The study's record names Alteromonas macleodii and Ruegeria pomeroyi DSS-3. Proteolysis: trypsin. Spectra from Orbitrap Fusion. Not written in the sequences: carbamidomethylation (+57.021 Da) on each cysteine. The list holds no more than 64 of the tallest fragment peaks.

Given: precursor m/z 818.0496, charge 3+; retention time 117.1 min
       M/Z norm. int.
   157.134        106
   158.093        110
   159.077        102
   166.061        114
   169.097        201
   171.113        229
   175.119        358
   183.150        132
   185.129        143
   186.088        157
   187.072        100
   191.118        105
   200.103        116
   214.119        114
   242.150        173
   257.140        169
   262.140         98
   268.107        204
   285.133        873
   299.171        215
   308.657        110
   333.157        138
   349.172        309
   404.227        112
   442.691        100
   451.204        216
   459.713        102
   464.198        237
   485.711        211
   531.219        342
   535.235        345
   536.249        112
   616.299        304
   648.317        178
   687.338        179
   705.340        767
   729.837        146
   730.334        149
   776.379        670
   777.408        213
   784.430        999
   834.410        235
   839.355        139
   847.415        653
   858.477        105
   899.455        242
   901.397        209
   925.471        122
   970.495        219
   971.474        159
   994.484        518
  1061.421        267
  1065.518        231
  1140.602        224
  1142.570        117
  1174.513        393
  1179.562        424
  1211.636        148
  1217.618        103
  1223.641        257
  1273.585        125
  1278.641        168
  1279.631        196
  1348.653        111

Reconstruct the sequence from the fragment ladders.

The precursor at m/z 818.0496, charge 3+, has a neutral mass of 2451.127 Da.

Stepping through the y ions from the C-terminus, beginning from water plus a proton (19.018):
y2 262.140: +243.122 = a gap consistent with D + K, or R + S
y3 349.172: +87.032 = S
y4 464.198: +115.026 = D
y5 535.235: +71.037 = A
y6 648.317: +113.082 = L/I
y7 705.340: +57.023 = G
y8 776.379: +71.039 = A
y9 847.415: +71.036 = A
y10 994.484: +147.069 = F
y11 1065.518: +71.034 = A
y12 1179.562: +114.044 = N
y13 1278.641: +99.079 = V
From the end of the y ladder to the whole peptide (MH+): 1173.49 = a stretch that the mass alone does not identify

Stepping through the b ions from the N-terminus, beginning from a proton (1.007):
b2 285.133: +284.126 = a gap consistent with F + H
b? 616.299: +331.166 = a stretch that the mass alone does not identify
b? 730.334: +114.035 = N
b? 901.397: +171.063 = a gap consistent with G + N
b? 1061.421: +160.024 = C(+57.02)
b? 1174.513: +113.092 = L/I
b? 1273.585: +99.072 = V

Together the steps give [gap 284.126][gap 331.166]N[gap 171.063]CLVNAFAAGLADS[gap 243.122], with each open stretch written as its mass. L is written for L/I.

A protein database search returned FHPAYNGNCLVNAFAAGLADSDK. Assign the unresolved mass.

The gap of 284.126 is FH, calculated 284.127.
The gap of 331.166 is PAY, calculated 331.153.
The gap of 171.063 is GN, calculated 171.064.
The gap of 243.122 is DK, calculated 243.122.
The whole peptide comes to 2451.128 Da, against 2451.127 measured.

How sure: 0.99
Peak labels:
157.134	int(LA-CO)
158.093	int(NA-CO)
159.077	int(AD-CO)
169.097	int(PA)
171.113	int(GL)
185.129	int(LA)
186.088	int(NA)
187.072	int(AD)
200.103	int(AAG)
214.119	int(VN)
242.150	int(AGL)
257.140	a2
262.140	y2
285.133	b2
333.157	int(NAF)
349.172	y3
442.691	b8-NH3 2+
451.204	b8 2+
464.198	y4
531.219	b9 2+
535.235	y5
616.299	b5
648.317	y6
687.338	y7-H2O
705.340	y7
729.837	b13 2+
730.334	b6
776.379	y8
847.415	y9
901.397	b8
994.484	y10
1061.421	b9
1065.518	y11
1174.513	b10
1179.562	y12
1273.585	b11
1278.641	y13